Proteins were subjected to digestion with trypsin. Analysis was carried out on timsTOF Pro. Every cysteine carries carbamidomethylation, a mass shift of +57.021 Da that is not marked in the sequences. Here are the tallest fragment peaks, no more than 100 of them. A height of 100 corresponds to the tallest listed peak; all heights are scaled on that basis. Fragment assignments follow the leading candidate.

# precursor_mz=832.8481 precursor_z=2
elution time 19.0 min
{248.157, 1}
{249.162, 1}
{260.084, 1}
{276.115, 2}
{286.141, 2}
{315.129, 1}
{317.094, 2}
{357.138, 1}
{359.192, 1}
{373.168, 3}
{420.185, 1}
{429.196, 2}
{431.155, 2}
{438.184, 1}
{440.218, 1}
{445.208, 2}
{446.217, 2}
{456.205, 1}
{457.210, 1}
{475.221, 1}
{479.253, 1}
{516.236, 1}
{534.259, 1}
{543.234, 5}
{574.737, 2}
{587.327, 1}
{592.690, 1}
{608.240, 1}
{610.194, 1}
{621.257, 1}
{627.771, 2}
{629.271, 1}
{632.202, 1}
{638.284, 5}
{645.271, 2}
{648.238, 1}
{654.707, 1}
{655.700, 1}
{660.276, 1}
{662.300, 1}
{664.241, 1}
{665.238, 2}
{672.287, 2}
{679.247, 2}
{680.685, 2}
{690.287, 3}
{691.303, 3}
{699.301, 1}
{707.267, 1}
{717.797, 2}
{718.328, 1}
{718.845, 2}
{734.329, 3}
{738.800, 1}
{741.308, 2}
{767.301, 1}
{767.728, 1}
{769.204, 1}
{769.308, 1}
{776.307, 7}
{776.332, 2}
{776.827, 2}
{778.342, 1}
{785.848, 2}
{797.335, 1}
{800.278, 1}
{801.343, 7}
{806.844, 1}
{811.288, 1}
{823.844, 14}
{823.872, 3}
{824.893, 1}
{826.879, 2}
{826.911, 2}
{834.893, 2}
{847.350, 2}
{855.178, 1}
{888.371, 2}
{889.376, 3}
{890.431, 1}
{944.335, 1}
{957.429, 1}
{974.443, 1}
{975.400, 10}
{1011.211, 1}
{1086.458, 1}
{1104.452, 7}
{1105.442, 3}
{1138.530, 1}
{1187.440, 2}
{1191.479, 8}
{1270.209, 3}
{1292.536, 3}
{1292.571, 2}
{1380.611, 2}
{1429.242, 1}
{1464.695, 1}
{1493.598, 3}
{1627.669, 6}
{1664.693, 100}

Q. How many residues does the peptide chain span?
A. Peptide length = 15 residues.

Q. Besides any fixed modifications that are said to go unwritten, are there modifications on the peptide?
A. No modification to report.

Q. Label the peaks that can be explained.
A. 248.157 -> y2+, 638.284 -> y5+, 801.343 -> y6+, 888.371 -> y7+, 975.400 -> y8+, 1104.452 -> y9+, 1191.479 -> y10+, 1292.536 -> y11+, 776.307 -> y14++, 286.141 -> b3+, 373.168 -> b4+, 690.287 -> b7+, 1187.440 -> b11+, 359.192 -> y3-H2O+, 621.257 -> y5-NH3+, 1086.458 -> y9-H2O+, 738.800 -> y13-H2O++, 767.301 -> y14-H2O++, 456.205 -> b5-H2O+, 543.234 -> b6-H2O+, 672.287 -> b7-H2O+, 662.300 -> a7+, 823.844 -> precursor-H2O++, 1664.693 -> precursor+, 260.084 -> int GDS

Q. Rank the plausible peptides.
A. IGDSTSESSYCTETK, probability 0.99

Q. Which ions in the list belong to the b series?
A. b3, b4, b7 and b11.

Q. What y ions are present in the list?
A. y2, y5, y6, y7, y8, y9, y10, y11 and y14.